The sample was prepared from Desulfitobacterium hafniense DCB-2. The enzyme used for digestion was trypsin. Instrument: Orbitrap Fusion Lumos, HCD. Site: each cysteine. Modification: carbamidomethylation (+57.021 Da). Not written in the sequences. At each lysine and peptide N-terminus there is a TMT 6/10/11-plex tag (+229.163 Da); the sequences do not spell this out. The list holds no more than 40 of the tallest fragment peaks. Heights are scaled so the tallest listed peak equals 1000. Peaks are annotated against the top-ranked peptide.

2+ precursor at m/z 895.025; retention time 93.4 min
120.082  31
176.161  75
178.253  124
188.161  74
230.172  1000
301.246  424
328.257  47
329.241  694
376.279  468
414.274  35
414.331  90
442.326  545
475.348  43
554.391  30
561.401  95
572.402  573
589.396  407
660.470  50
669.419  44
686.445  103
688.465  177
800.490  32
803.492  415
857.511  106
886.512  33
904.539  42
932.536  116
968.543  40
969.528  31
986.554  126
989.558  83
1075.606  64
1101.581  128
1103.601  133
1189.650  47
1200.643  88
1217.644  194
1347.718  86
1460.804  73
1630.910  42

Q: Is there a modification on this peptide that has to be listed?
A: No reportable modification.

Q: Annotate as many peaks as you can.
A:
376.279,y1 +K
475.348,y2 +V
572.402,y3 +P
686.445,y4 +N
800.490,y5 +N
857.511,y6 +G
986.554,y7 +E
1101.581,y8 +D
1200.643,y9 +V
1347.718,y10 +F
1460.804,y11 +I
329.241,b1 +V
442.326,b2 +I
589.396,b3 +F
688.465,b4 +V
803.492,b5 +D
932.536,b6 +E
989.558,b7 +G
1103.601,b8 +N
1217.644,b9 +N
554.391,y3-H2O
669.419,y4-NH3
968.543,y7-H2O
969.528,y7-NH3
301.246,a1
414.331,a2
561.401,a3
660.470,a4
904.539,a6
1075.606,a8
1189.650,a9
886.512,precursor-NH3++
120.082,imm F
230.172,whole tag

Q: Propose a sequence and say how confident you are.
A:
#1 VIFVDEGNNPVK 99%

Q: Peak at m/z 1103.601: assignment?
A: mz=1103.601; ion=b8; description=the first 8 residues (VIFVDEGN), charge 1+

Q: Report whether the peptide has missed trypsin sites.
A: Missed sites: 0.

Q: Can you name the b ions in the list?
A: b1, b2, b3, b4, b5, b6, b7, b8 and b9.